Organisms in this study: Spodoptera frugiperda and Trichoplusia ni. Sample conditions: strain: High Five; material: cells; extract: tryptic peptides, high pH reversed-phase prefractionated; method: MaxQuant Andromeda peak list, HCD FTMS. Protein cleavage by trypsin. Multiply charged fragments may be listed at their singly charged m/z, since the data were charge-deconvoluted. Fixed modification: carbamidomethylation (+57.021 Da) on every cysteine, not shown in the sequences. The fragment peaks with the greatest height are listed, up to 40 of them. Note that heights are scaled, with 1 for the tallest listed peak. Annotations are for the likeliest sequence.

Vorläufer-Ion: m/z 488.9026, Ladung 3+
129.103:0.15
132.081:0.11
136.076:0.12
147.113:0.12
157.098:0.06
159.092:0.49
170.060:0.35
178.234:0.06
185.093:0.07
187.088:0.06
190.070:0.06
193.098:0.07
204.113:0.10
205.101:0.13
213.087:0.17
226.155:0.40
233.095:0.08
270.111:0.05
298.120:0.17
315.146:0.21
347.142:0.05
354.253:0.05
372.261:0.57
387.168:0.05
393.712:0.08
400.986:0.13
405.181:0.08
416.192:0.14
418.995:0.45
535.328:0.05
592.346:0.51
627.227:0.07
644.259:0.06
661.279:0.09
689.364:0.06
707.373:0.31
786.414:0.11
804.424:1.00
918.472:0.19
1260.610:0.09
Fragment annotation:
m/z 147.113: y1
m/z 372.261: y3
m/z 535.328: y4
m/z 592.346: y5
m/z 707.373: y6
m/z 804.424: y7
m/z 918.472: y8
m/z 315.146: b2
m/z 416.192: b3
m/z 661.279: b5
m/z 129.103: y1-H2O
m/z 354.253: y3-H2O
m/z 689.364: y6-H2O
m/z 786.414: y7-H2O
m/z 393.712: y7-H2O^2+
m/z 1260.610: y11-H2O
m/z 298.120: b2-NH3
m/z 644.259: b5-NH3
m/z 185.093: int PD-CO
m/z 205.101: int TM-CO
m/z 213.087: int PD
m/z 226.155: int PK
m/z 233.095: int TM
m/z 270.111: int PDG
m/z 136.076: imm Y
m/z 159.092: imm W
Assignment: WQTMNPDGYPKK
Confidence: confident
PTMs: none; Monoisotopic mass: 1463.6867 Da; Precursor error: -0.5 ppm; Share of listed intensity explained: 76%; Order not fixed by the main ion series: W1-Q2, P10-K11